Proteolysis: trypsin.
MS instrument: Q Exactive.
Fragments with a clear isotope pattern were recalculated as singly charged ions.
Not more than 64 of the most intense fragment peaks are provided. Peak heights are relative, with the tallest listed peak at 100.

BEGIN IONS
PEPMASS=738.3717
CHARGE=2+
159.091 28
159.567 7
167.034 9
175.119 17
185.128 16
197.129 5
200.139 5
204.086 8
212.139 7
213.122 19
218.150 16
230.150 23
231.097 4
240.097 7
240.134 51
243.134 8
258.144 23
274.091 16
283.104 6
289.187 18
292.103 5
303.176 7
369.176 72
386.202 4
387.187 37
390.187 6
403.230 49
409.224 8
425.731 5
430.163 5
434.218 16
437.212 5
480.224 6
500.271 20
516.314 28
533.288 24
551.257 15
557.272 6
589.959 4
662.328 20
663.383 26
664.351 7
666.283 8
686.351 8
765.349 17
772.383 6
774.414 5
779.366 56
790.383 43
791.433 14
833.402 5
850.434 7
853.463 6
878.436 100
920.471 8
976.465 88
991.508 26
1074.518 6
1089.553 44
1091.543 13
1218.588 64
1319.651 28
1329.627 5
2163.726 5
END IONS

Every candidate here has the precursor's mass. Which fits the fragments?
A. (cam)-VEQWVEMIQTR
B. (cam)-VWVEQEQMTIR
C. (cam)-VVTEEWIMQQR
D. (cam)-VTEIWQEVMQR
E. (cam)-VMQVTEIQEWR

Pick D, (cam)-VTEIWQEVMQR.

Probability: 90%
Fragment ions: imm W 159.091; y1 175.119; a2 230.150; int(TE) 231.097; b2-H2O 240.134; int(EI) 243.134; b2 258.144; y2 303.176; b3-H2O 369.176; b3 387.187; y3 434.218; y7-NH3^2 480.224; b4 500.271; y4 533.288; int(EIWQ) 557.272; y5 662.328; b5 686.351; y6-H2O 772.383; y6 790.383; y7 976.465; y8 1089.553; y9 1218.588; y10 1319.651